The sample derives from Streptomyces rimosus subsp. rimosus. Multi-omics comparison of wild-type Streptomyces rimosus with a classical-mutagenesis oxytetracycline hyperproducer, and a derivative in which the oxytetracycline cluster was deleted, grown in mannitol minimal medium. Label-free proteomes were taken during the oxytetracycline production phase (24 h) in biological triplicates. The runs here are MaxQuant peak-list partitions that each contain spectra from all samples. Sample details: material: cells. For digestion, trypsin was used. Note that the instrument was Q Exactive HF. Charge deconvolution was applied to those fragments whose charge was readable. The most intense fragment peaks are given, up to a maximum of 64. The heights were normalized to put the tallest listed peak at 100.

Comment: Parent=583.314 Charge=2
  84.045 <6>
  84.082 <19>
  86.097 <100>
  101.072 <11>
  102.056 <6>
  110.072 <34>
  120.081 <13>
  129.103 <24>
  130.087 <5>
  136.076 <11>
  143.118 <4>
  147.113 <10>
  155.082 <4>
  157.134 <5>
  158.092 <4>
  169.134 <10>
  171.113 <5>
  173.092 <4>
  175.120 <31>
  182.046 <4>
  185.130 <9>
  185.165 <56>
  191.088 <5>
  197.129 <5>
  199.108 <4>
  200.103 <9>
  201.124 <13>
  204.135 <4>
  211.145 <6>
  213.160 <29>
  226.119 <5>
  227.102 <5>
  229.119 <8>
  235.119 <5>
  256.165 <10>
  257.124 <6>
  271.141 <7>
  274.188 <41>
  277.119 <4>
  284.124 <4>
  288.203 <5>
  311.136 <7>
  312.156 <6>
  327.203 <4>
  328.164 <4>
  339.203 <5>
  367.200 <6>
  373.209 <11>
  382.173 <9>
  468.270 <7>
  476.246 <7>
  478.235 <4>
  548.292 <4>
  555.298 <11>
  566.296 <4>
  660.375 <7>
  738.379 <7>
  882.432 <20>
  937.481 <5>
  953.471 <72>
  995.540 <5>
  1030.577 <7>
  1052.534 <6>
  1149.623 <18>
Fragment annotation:
175.12  y1+
274.19  y2+
476.25  y4+
738.38  y6+
882.43  y8+
953.47  y9+
1052.53  y10+
213.16  b2+
158.09  y1-NH3+
185.17  a2+
143.12  int VA-CO
171.11  int VA
86.10  L/I immonium
136.08  Y immonium
Candidates:
#1 IVAGSYVSDVR, probability 0.99
Theoretical neutral mass: 1164.6139 Da | Share of listed intensity explained: 50% | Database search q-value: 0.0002 | Species: Streptomyces rimosus | Order not shown by the fragments: G4-S5, Y6-V7, S8-D9